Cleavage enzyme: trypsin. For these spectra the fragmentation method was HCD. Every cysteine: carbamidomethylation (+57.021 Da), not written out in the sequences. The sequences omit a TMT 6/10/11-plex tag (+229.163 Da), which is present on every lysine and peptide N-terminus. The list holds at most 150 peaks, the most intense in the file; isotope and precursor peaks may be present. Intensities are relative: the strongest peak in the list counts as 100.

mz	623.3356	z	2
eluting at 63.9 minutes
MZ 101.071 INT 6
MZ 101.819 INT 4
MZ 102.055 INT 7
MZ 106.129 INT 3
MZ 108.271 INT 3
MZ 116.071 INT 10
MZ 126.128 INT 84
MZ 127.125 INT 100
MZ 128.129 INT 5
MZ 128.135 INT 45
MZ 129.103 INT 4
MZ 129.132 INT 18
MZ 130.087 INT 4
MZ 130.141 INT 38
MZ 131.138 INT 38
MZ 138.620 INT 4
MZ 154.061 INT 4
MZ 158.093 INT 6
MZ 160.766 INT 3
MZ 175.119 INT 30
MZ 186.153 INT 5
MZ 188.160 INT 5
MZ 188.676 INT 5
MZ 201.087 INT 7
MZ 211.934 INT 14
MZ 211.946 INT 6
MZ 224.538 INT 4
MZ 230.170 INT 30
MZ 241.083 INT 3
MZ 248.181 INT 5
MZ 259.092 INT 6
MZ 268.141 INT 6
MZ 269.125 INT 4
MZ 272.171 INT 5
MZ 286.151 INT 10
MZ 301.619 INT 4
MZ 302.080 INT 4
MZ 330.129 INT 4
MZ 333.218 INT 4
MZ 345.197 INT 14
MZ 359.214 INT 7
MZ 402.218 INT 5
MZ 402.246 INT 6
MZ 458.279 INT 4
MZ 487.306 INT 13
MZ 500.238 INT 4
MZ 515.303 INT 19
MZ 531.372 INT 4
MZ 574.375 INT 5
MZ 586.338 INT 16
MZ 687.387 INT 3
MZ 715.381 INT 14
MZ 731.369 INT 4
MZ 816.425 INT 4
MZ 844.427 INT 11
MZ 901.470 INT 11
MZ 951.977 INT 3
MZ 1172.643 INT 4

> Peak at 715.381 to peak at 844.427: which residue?
A residue mass of 129.043, that of glutamate (E), matches the observed gap of 129.046.

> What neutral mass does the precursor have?
1244.657 Da, i.e. (m/z − 1.00728) × 2.

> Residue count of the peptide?
Number of residues: 9.

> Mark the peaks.
mz,ion
101.07,immonium Q
102.06,immonium E
126.13,reporter
127.13,reporter
128.13,reporter
128.14,reporter
129.13,reporter
130.14,reporter
131.14,reporter
158.09,y1-NH3
175.12,y1
201.09,int(AE)
230.17,intact tag
241.08,int(EE-H2O)
259.09,int(EE)
286.15,y2-NH3
330.13,int(AEE)
345.20,b1
402.22,b2
402.25,y3
487.31,a3
515.30,b3
586.34,b4
687.39,a5
715.38,b5
731.37,y6
816.43,a6
844.43,b6
901.47,y8

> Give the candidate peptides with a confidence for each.
1. DGLAEEVQR [high, 99%]

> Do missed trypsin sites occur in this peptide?
None were missed.

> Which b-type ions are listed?
b1, b2, b3, b4, b5 and b6.